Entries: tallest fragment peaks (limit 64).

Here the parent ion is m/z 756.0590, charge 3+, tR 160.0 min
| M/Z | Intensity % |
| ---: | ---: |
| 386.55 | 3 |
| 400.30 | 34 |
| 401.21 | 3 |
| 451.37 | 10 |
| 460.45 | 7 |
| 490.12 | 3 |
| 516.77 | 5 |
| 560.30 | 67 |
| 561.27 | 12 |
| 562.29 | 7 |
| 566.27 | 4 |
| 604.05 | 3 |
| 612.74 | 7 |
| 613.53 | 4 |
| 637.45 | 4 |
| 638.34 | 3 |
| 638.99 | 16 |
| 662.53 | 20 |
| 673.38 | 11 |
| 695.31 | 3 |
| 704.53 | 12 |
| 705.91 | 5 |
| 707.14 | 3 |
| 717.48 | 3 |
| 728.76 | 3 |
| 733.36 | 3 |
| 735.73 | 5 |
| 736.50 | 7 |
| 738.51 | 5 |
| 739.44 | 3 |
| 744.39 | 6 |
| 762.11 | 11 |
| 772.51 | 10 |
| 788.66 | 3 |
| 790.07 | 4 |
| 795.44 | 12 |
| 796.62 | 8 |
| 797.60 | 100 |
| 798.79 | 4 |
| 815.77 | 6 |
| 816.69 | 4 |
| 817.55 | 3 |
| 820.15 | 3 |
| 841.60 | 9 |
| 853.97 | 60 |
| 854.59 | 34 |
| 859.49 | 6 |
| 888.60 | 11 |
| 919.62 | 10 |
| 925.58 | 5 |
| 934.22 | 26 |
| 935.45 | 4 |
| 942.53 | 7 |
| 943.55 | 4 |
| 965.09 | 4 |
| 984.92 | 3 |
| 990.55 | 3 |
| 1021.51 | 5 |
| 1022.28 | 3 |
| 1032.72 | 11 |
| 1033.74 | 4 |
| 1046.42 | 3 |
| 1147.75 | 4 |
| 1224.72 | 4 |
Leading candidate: (+304.21)-GPSLLFLDEMDALC(+57.02)PQR (confidence 0.99)
PTMs: a TMTpro tag on the N-terminus and carbamidomethylation on C14
Monoisotopic mass: 2265.1458 Da
Protein match: ATPase family gene 2 protein homolog B (AFG2B, Q9BVQ7)
Neutral mass: 2265.155 Da
Annotated peaks:
b12++ 797.60
y4 560.30
b13++ 853.97
y3 400.30
b14++ 934.22
b9++ 638.99
b10++ 704.53
y4 isotope 561.27
y13-H2O++ 795.44
b11++ 762.11
b7 1032.72
y5 673.38
b5 772.51
b6 919.62
y7 859.49
y6 744.39
b8 1147.75
b7 isotope 1033.74
y8 990.55
y3 isotope 401.21

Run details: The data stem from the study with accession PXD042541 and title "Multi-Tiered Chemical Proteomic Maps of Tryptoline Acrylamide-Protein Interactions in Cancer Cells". The sample was sourced from Homo sapiens. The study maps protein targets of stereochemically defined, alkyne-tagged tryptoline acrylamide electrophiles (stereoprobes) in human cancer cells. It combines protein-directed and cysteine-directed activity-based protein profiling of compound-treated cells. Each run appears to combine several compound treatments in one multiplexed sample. Human cancer cells treated with alkynylated stereoprobes; labelled proteins enriched and analysed by multiplexed chemoproteomic LC-MS/MS on Orbitrap Fusion/Eclipse. The digestion used trypsin. MS/MS fragmentation: CID. Fragment masses are of low resolution, good to about 0.5 m/z.